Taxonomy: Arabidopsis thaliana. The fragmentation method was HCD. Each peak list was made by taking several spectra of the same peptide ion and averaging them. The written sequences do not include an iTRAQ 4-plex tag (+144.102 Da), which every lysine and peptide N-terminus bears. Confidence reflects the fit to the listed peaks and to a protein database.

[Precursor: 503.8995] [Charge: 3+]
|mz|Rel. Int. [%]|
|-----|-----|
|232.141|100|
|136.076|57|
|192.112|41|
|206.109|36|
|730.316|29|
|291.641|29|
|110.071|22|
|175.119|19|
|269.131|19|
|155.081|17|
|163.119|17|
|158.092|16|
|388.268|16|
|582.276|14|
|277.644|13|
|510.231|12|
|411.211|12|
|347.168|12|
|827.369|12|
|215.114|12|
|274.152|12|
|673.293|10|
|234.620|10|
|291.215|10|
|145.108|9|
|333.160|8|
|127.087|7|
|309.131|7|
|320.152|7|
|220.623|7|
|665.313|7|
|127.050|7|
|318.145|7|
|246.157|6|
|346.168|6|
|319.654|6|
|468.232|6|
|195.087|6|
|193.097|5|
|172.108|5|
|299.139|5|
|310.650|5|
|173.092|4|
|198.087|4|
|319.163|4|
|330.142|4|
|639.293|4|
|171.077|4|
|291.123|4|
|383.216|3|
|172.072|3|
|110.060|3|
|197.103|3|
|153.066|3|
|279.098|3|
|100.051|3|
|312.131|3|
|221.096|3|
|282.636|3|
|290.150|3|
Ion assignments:
mz,ion
110.071,imm(H)
127.087,PG-CO internal
136.076,imm(Y)
145.108,intact tag
155.081,PG internal
158.092,y1-NH3
172.072,GN internal
175.119,y1
193.097,GY-CO internal
195.087,HG internal
197.103,b2-H2O++
206.109,b2++
215.114,y2-NH3
221.096,GY internal
232.141,y2
234.620,b3++
246.157,a1
274.152,b1
279.098,YD internal
282.636,b4-H2O++
291.641,b4++
309.131,HGN internal
318.145,PGY internal
330.142,y3-NH3
333.160,b5-H2O++
347.168,y3
383.216,a2
411.211,b2
468.232,b3
510.231,y4
582.276,b4
665.313,b5-H2O
673.293,y5
730.316,y6
827.369,y7
Rank 1: EHGNTPGYYDGR
ID confidence: 99%
Modified residues: only the fixed ones
Elemental formula: C62[13C]3H92N19[15N]O22
Matched intensity: 72%
Stretches of unproven order: none